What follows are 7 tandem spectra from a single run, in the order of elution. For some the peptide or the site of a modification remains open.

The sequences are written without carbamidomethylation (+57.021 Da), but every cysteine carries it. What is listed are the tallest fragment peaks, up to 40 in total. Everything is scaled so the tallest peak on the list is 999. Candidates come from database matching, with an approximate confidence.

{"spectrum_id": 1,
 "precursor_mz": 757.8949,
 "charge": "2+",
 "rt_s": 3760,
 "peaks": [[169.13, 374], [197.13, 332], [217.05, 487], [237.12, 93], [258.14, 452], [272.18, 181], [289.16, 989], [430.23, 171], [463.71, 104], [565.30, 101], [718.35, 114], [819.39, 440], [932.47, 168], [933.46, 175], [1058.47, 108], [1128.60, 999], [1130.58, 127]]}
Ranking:
- SGLEPVITNSLN[+0.9840]NR, high
Cleavages seen: 6 of 13
Annotation: 169.13 = internal-PV-CO, 197.13 = internal-PV, 258.14 = b3, 289.16 = y2, 565.30 = b6-H2O, 718.35 = y6, 819.39 = y7, 932.47 = y8, 1128.60 = y10

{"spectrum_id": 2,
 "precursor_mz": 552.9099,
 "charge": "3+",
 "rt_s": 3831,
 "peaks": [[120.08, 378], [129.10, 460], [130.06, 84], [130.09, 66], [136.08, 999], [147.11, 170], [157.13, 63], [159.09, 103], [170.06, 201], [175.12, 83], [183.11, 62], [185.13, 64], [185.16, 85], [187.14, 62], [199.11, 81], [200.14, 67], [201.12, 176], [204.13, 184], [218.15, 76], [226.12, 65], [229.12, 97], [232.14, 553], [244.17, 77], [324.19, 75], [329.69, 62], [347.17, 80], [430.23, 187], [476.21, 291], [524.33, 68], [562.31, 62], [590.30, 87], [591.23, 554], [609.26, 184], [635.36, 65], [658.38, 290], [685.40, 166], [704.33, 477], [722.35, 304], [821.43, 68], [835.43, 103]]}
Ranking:
- YSESMGANILDEN[+0.9840]GR, high
Cleavages seen: 5 of 14
Annotation: 136.08 = imm Y, 175.12 = y1, 201.12 = internal-LD-CO, 229.12 = internal-LD, 232.14 = y2, 347.17 = y3, 476.21 = y4, 591.23 = y5

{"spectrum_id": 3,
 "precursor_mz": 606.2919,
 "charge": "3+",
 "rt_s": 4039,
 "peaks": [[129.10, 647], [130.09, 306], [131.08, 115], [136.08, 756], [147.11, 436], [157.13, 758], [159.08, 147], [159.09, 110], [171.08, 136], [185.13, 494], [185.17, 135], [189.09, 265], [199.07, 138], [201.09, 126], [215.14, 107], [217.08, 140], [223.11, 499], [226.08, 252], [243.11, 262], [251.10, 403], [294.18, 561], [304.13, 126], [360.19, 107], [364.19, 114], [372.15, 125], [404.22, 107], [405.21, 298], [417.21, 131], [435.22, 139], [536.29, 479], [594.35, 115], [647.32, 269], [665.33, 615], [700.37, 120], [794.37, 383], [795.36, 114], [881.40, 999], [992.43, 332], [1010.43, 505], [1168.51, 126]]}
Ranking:
- LASYLTSAESQ[+0.9840]ENQFK, very high
Cleavages seen: 10 of 15
Annotation: 129.10 = y1-H2O, 130.09 = y1-NH3, 131.08 = internal-AS-CO, 136.08 = imm Y, 147.11 = y1, 157.13 = a2, 159.08 = internal-AS, 171.08 = internal-TS-H2O, 185.13 = b2, 189.09 = internal-TS, 199.07 = internal-ES-H2O, 201.09 = internal-AE, 215.14 = internal-LT, 217.08 = internal-ES, 223.11 = internal-SY-CO, 243.11 = internal-NQ, 251.10 = internal-SY, 294.18 = y2, 364.19 = internal-SYL, 372.15 = internal-ENQ, 405.21 = y3-NH3, 417.21 = b4-H2O, 435.22 = b4, 536.29 = y4, 647.32 = y5-H2O, 665.33 = y5, 794.37 = y6, 881.40 = y7, 992.43 = y8-H2O, 1010.43 = y8, 1168.51 = y10

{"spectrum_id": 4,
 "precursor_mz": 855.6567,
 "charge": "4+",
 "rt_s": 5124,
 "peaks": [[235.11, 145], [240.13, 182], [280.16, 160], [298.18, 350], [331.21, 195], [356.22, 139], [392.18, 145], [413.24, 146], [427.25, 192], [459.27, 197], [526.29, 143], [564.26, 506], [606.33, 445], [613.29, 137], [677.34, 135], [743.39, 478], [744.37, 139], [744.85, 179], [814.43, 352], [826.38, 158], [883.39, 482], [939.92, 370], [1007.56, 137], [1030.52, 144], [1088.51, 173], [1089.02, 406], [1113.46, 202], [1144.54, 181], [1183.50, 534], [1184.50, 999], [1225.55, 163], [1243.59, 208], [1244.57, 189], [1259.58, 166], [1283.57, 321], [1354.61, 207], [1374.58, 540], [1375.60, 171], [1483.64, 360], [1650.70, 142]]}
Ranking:
- EKEDKEAVENAPSILDYLDDDSQAHFQGVR with an M+1 precursor, high
Cleavages seen: 12 of 29
Annotation: 240.13 = b2-H2O, 280.16 = internal-PSI-H2O, 298.18 = internal-PSI, 331.21 = y3, 392.18 = internal-LDY, 459.27 = y4, 526.29 = internal-PSILD, 564.26 = y10-NH3^2, 606.33 = y5, 743.39 = y6, 814.43 = y7, 826.38 = b22^3, 883.39 = y15^2, 939.92 = y16^2, 1088.51 = y19^2, 1089.02 = y19^2 13C, 1144.54 = y10, 1225.55 = b11-H2O, 1243.59 = b11, 1259.58 = y11, 1374.58 = y12

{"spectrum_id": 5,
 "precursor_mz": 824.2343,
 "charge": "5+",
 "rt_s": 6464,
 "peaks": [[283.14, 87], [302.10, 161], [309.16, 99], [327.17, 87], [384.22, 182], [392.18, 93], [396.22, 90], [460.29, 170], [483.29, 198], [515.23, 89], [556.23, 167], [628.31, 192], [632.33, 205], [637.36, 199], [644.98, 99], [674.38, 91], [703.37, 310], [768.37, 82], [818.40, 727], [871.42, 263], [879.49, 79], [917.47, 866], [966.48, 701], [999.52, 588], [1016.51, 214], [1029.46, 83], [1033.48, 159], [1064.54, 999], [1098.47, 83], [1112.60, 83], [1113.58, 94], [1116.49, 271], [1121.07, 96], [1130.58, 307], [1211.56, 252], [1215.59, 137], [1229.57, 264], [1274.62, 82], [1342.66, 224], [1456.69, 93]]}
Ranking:
- VNVGLPAN[+0.9840]LLQIEPTQGMIPVPSESKEIKDEDVDSVVR, low
- VNVGLPANLLQIEPTQGMIPVPSESKEIKDEDVDSVVR with an M+1 precursor, very low
Annotation, taking the likeliest candidate: 309.16 = internal-PTQ-H2O, 327.17 = internal-PTQ, 384.22 = internal-NVGL, 460.29 = y4, 483.29 = b5, 515.23 = internal-PTQGM, 628.31 = internal-PTQGMI, 674.38 = y6, 879.49 = b9, 966.48 = y17^2, 1033.48 = y9, 1064.54 = y19^2, 1121.07 = y20^2

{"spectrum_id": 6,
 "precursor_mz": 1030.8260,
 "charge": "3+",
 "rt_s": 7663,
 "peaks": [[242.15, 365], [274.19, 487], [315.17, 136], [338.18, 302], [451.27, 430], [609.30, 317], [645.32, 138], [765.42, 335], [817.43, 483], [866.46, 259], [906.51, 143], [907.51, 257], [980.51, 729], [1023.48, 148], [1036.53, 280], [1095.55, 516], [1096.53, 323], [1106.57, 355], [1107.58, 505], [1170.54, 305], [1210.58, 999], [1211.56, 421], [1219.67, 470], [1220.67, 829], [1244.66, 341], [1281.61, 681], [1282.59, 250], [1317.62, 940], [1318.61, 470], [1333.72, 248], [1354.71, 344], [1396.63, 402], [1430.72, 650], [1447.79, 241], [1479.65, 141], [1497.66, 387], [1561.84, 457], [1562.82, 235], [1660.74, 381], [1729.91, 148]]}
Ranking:
- LQMDLLGHDFFIYTDAN[+0.9840]DNTTNVLYR, high
Cleavages seen: 15 of 25
Annotation: 242.15 = b2, 315.17 = internal-TNV, 338.18 = y2, 451.27 = y3, 765.42 = y6, 866.46 = y7, 980.51 = y8, 1023.48 = b9, 1095.55 = y9, 1170.54 = b10, 1210.58 = y10, 1281.61 = y11, 1317.62 = b11, 1396.63 = y12, 1430.72 = b12, 1479.65 = y13-H2O, 1497.66 = y13, 1660.74 = y14

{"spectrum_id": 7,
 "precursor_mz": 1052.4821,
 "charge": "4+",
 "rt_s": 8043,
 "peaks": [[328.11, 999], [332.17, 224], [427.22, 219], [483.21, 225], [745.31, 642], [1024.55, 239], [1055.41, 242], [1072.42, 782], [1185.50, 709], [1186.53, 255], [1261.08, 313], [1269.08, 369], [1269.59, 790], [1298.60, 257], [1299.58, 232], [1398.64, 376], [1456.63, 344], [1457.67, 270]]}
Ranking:
- QLEEMNPDDLLIEEPSLESLFLHYYEEKDN[+0.9840]DHTIS, low
- QLEEMNPDDLLIEEPSLESLFLHYYEEKDNDHTIS with an M+1 precursor, very low
Annotation, taking the likeliest candidate: 328.11 = internal-PDD, 427.22 = internal-EPSL, 483.21 = b4-NH3, 745.31 = b6, 1055.41 = b9-NH3, 1072.42 = b9, 1185.50 = b10, 1261.08 = y21-NH3^2, 1269.59 = y21^2, 1298.60 = b11, 1398.64 = y23^2

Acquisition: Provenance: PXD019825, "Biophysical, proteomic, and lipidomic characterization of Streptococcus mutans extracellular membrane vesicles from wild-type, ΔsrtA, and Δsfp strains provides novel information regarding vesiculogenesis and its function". Source species: Streptococcus mutans serotype C. Protease: trypsin. The spectra were recorded on Q Exactive HF.